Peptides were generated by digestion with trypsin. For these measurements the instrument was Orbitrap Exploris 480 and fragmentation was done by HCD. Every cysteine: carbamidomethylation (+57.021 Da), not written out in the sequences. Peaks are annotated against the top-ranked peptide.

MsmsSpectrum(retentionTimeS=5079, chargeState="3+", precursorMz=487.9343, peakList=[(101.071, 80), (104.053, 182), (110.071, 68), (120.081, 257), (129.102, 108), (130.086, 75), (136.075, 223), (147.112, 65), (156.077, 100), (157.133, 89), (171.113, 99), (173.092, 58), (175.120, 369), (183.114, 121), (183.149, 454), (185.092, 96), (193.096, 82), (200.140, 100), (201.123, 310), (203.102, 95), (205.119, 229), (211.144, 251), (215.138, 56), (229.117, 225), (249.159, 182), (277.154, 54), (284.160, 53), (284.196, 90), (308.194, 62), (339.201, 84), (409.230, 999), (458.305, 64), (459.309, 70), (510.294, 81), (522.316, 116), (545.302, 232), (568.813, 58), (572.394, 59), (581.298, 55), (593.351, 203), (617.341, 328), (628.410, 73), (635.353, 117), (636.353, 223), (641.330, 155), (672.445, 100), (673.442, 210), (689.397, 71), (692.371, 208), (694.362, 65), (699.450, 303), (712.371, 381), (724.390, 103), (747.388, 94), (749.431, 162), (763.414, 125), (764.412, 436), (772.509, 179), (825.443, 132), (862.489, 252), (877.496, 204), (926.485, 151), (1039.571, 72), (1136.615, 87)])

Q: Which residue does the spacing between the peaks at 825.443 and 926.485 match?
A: Peak-to-peak difference 101.042; matches threonine (T), residue mass 101.048.

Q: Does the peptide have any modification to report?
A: No, none.

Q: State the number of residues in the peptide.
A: The peptide has 13 residues.

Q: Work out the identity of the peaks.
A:
175.120	y1 +R
409.230	y3 +PH
205.119	y3²⁺
522.316	y4 +L
593.351	y5 +A
724.390	y6 +M
825.443	y7 +T
926.485	y8 +T
1039.571	y9 +L
1136.615	y10 +P
568.813	y10²⁺
617.341	y11²⁺ +P
229.117	b2 +LD
201.123	a2
308.194	int. PPL
510.294	int. PPLTT
641.330	int. PPLTTM
104.053	Imm-M
110.071	Imm-H

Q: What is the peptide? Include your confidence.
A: LDPPLTTMALPHR (prob. 99%)

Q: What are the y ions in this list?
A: y1, y3, y4, y5, y6, y7, y8, y9, y10 and y11.

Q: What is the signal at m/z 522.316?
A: The ion y4 accounts for m/z 522.316: the last 4 residues (LPHR), charge 1+.